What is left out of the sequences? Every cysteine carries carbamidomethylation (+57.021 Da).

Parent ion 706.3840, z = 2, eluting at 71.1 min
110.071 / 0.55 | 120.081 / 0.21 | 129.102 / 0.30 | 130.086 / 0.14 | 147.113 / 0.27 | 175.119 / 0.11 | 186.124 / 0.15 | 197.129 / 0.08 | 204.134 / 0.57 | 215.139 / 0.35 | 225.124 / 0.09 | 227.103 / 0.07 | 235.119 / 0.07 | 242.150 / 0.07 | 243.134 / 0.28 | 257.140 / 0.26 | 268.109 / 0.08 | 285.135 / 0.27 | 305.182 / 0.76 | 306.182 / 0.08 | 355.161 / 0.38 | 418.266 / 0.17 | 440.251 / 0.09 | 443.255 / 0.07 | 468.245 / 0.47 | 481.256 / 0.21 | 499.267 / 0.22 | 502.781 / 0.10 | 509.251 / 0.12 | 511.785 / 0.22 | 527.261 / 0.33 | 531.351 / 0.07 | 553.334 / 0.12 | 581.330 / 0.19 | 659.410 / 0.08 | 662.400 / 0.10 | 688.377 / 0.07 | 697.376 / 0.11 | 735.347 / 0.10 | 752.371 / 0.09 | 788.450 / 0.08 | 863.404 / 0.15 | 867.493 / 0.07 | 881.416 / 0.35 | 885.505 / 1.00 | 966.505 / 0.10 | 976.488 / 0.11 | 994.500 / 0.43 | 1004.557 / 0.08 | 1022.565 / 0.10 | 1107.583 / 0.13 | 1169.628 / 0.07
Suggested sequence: Q(+0.98)LFHPEQLITGK (0.75); Q(+0.98)IFHPEQLITGK (0.20)
Mass alone cannot separate the I and L versions.
Assignments (top candidate):
ion	m/z
y1	147.113
y2	204.134
y3	305.182
y4	418.266
y5	531.351
y6	659.410
y7	788.450
y8	885.505
y8^2+	443.255
y9	1022.565
y9^2+	511.785
y10	1169.628
b2	243.134
b4	527.261
b7	881.416
b8	994.500
b9	1107.583
y1-H2O	129.102
y1-NH3	130.086
y2-H2O	186.124
y8-H2O	867.493
y9-H2O	1004.557
y9-H2O^2+	502.781
b2-H2O	225.124
b4-H2O	509.251
b6-H2O	735.347
b7-H2O	863.404
b8-H2O	976.488
a2	215.139
a4	499.267
a8	966.505
precursor-H2O^2+	697.376
PE internal	227.103
HP internal	235.119
QL internal	242.150
FH-CO internal	257.140
FH internal	285.135
PEQ internal	355.161
PEQL internal	468.245
PEQLI internal	581.330
imm(H)	110.071
imm(F)	120.081

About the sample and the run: Species of origin: Homo sapiens. Digestion of the proteins employed trypsin. For these spectra the fragmentation method was HCD.